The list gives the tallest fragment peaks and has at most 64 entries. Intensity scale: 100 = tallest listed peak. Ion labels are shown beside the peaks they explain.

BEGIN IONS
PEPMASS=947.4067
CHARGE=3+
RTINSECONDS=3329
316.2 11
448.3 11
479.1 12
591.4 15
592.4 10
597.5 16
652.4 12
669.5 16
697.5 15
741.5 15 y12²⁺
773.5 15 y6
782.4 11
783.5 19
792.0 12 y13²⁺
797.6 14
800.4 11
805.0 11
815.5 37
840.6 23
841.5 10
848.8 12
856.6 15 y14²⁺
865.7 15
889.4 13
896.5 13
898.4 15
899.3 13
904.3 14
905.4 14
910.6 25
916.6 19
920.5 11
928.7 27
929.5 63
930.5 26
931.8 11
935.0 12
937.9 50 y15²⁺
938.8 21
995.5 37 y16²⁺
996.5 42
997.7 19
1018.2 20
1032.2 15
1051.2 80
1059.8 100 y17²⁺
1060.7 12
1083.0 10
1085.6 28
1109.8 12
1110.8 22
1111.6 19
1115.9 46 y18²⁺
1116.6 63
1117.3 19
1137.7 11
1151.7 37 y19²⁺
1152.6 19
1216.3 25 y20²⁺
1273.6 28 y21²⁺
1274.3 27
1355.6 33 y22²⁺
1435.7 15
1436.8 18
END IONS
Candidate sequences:
1) MYDEAIQDYETAQEHNENDQQIR | secure, 99%
Mods: none
Mass error: -0.3 ppm
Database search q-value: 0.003
Source protein: DnaJ homolog subfamily C member 3 (DNAJC3, Q13217)
Protein positions: 355-377
Neutral mass: 2839.198 Da
Peptide ends: one end was not made by the enzyme

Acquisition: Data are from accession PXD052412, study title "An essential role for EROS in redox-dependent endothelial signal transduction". Species of origin: Homo sapiens. The sample: strain: HUVEC; material: cells. The digesting enzyme was trypsin. Fragment spectra were generated by CID and measured on LTQ Orbitrap Elite. MS2 resolution: low (0.5 m/z tolerance).